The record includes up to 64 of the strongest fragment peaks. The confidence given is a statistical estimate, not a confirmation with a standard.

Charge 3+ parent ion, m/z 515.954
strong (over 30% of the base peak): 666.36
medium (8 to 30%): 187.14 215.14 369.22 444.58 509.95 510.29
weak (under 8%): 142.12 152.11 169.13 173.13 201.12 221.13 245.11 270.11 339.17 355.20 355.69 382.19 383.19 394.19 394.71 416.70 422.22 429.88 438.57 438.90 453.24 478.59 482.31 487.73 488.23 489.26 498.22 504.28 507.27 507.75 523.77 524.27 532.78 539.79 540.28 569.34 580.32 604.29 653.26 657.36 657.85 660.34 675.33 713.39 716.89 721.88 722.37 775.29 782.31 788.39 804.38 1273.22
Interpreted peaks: 369.22 [y_3]; 482.31 [y_4]; 569.34 [y_5]; 713.39 [y_7]; 539.79 [y_11^2+]; 666.36 [y_13^2+]; 444.58 [y_13^3+]; 716.89 [y_14^2+]; 215.14 [b_2]; 489.26 [b_10^2+]; 532.78 [b_11^2+]; 657.36 [y_13-H2O^2+]; 657.85 [y_13-NH3^2+]; 523.77 [b_11-H2O^2+]; 580.32 [b_12-H2O^2+]; 187.14 [a_2]; 509.95 [parent-H2O^3+]; 173.13 [internal SL-CO]; 201.12 [internal SL]; 524.27 [b_11-H2O^2+ isotope]
Call: LTPRPGPNGSSLPPR
Estimated confidence: high, 99%
Alternatives: none
Mods: none
Theoretical neutral mass: 1544.8423 Da
Cleavages seen: 7 of 14
Neutral mass: 1544.840 Da
Residues whose order the peaks leave open: P3-R4, P5-N8, G9-S10, P13-R15

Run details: Sample conditions: run type: standard. Fragmentation | HCD. These are synthetic peptides, not a digest.